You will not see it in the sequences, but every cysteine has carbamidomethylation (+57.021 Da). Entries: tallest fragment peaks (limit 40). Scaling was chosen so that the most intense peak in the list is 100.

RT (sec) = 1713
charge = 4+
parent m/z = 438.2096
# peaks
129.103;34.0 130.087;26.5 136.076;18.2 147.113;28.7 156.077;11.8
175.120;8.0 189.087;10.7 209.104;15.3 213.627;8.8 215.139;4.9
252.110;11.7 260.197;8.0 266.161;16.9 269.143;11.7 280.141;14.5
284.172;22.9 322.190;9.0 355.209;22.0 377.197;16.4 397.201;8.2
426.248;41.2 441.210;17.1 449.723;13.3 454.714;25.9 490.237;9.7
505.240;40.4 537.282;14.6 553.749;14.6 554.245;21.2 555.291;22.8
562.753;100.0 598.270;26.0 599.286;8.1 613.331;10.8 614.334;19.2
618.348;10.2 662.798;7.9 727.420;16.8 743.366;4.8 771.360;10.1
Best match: DTHQ(deam)RLEQDAEAAHK
Confidence in the match: more likely than not
Alternative assignments: DTHQRLEQ(deam)DAEAAHK [less likely]
The fragments leave the site open.
Protein match: Hydroxyproline dehydrogenase (Prodh2, Q8VCZ9) | Position in protein: 279-293 | Observed mass: 1748.809 Da
Explained peaks for the leading candidate: 147.113 -> y1 | 284.172 -> y2 | 355.209 -> y3 | 426.248 -> y4 | 213.627 -> y4^2 | 555.291 -> y5 | 441.210 -> b7^2 | 505.240 -> b8^2 | 562.753 -> b9^2 | 598.270 -> b10^2 | 662.798 -> b11^2 | 129.103 -> y1-18 | 130.087 -> y1-17 | 266.161 -> y2-18 | 537.282 -> y5-18 | 269.143 -> y5-18^2 | 553.749 -> b9-18^2 | 554.245 -> b9-17^2 | 189.087 -> a2 | 209.104 -> int(AH) | 280.141 -> int(AAH)

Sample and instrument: The sample was prepared from Mus musculus. Recorded for this sample: material: primary hepatocytes; genotype: liver-specific Cluh knockout. Cleavage enzyme: trypsin. Instrument and fragmentation method: Q Exactive, HCD.